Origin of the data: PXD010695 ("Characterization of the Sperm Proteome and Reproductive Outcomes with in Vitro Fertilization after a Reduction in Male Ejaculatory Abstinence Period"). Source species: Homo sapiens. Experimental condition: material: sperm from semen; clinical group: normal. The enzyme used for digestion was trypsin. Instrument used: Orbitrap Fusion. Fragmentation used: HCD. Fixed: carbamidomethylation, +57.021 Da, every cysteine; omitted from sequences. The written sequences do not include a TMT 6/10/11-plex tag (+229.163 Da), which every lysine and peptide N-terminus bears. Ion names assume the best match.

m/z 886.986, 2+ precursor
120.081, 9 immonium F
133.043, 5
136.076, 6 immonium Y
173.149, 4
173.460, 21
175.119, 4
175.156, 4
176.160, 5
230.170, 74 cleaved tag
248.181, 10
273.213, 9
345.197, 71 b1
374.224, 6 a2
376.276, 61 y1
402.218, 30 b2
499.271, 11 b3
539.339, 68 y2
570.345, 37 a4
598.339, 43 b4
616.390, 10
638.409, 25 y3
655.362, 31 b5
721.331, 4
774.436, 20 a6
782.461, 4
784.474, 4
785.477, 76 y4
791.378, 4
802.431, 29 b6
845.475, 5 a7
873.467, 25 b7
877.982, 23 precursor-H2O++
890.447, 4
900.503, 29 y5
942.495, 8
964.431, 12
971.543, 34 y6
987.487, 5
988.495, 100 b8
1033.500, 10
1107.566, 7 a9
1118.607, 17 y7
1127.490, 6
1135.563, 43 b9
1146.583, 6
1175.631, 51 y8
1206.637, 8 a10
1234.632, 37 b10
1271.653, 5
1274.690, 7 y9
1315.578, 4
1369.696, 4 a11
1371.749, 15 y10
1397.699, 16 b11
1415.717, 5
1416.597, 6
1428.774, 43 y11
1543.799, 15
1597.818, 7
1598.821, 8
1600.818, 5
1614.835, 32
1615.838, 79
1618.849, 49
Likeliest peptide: DGPVGFADFVYK
Posterior probability: 0.99
PTMs: only the fixed ones | Monoisotopic mass: 1771.9551 Da | Intensity explained: 75% | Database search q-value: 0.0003 | Organism: Homo sapiens | Observed mass: 1771.957 Da